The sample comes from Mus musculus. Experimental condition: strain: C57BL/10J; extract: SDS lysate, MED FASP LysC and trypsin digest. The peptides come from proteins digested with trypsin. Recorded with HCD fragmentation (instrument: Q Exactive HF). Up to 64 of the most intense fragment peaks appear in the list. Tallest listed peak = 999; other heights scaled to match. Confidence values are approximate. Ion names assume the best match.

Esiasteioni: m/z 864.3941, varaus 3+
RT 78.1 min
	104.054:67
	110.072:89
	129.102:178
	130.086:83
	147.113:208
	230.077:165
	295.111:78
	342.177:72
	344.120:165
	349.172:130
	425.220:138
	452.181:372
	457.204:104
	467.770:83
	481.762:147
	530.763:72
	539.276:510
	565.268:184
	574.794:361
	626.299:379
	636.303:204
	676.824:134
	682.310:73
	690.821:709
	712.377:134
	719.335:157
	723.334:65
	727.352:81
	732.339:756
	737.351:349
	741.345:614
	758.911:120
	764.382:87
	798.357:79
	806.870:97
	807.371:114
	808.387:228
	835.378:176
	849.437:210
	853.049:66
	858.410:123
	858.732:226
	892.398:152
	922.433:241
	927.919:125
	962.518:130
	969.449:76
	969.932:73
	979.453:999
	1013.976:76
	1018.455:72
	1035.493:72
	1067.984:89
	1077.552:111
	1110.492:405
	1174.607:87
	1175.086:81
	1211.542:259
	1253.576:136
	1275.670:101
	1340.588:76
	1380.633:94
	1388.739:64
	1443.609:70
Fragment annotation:
104.054	immonium M
110.072	immonium H
129.102	y(1)-H2O
130.086	y(1)-NH3
147.113	y(1)
230.077	b(2)
342.177	int(NNL)
344.120	b(3)
349.172	y(3)
425.220	b(7)++
452.181	y(4)
457.204	b(4)
481.762	b(8)++
530.763	b(9)-NH3++
539.276	b(9)++
565.268	y(5)
574.794	b(10)++
626.299	b(11)++
636.303	y(6)
682.310	b(12)-NH3++
690.821	b(12)++
712.377	b(6)
719.335	y(7)-H2O
732.339	b(13)-H2O++
737.351	y(7)
741.345	b(13)++
798.357	b(14)-NH3++
806.870	b(14)++
807.371	b(14)++ iso1
808.387	y(8)
835.378	b(15)++
849.437	b(7)
892.398	b(16)++
922.433	y(9)
927.919	b(17)++
962.518	b(8)
969.932	b(18)-NH3++
979.453	y(10)
1018.455	y(19)++
1067.984	y(20)++
1077.552	b(9)
1110.492	y(11)
1211.542	y(12)
1340.588	y(13)
1380.633	b(12)
Rank 1: DNNLVRHLDACETMGNATAICSDK
ID confidence: near certain
Modifications: none | Formula: C103H171N33O39S3 | Error: +1.2 ppm | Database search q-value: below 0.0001 | Observed mass: 2590.160 Da | Order not shown by the fragments: D1-N2, S22-D23